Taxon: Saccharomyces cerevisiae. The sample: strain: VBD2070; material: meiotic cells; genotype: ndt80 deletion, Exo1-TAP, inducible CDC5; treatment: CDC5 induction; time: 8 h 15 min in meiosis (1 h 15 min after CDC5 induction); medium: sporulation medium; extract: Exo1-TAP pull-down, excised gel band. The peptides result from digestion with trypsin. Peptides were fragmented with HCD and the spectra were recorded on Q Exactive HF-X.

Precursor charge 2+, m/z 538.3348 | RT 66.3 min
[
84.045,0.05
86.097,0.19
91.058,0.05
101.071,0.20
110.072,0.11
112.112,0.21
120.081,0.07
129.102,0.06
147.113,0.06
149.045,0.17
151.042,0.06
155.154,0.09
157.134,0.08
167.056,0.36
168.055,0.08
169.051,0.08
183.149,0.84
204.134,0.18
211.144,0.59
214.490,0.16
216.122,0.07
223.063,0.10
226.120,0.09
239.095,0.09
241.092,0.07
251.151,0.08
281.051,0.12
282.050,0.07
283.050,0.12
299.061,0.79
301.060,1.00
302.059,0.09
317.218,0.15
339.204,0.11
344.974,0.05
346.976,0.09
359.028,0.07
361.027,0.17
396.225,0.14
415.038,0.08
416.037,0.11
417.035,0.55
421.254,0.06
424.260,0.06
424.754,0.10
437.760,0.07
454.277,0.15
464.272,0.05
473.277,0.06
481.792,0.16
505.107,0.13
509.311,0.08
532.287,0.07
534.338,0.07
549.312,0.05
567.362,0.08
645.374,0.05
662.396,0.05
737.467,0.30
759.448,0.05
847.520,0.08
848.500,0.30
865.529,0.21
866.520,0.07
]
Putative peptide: (+26.02)-LAQGLLHLGK, tentative, 50%
Labelled peaks: 84.045 [imm. Q-17] | 86.097 [imm. L/I] | 101.071 [imm. Q] | 110.072 [imm. H] | 112.112 [a1] | 129.102 [y1-18] | 147.113 [y1] | 183.149 [a2] | 204.134 [y2] | 211.144 [b2] | 317.218 [y3] | 339.204 [b3] | 396.225 [b4] | 421.254 [internal GLLH] | 424.754 [y8-17^2] | 454.277 [y4] | 509.311 [b5] | 567.362 [y5] | 737.467 [y7] | 759.448 [b7] | 848.500 [y8-17] | 865.529 [y8]